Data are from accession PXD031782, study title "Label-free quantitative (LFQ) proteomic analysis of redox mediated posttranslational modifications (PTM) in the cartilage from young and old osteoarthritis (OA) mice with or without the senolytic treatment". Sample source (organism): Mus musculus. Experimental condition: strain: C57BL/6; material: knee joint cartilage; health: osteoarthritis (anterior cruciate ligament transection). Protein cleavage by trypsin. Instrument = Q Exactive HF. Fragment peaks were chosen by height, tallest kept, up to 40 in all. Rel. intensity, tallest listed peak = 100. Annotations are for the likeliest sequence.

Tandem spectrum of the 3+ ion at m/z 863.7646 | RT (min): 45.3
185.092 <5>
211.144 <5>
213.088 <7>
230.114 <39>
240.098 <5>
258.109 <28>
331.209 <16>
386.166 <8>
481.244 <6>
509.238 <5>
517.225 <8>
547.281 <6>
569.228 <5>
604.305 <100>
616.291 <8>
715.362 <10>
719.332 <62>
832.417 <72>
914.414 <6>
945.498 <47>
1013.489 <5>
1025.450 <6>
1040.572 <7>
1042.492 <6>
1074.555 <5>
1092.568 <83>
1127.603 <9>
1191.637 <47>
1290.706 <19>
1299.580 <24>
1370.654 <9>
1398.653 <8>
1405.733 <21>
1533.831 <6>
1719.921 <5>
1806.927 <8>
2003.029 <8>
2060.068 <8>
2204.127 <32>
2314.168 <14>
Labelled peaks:
331.209,y3 +GVR
547.281,y5 +SE
604.305,y6 +G
719.332,y7 +D
832.417,y8 +I
945.498,y9 +L
1092.568,y10 +F
1191.637,y11 +V
1290.706,y12 +V
1405.733,y13 +D
1533.831,y14 +K
1806.927,y17 +SGE
2003.029,y19 +PV
2060.068,y20 +G
2204.127,y22 +GS
258.109,b2 +[+57.0215]-AE
386.166,b3 +Q
1299.580,b13
1398.653,b14 +V
1074.555,y10-H2O
2314.168,y23-H2O
240.098,b2-H2O
569.228,b6-H2O
1013.489,b20-NH3++
230.114,a2
1370.654,a14
Matches:
1) [+57.0215]-AEQGSGPVSGEKDVVFLIDGSEGVR: 0.65
Observed mass: 2588.272 Da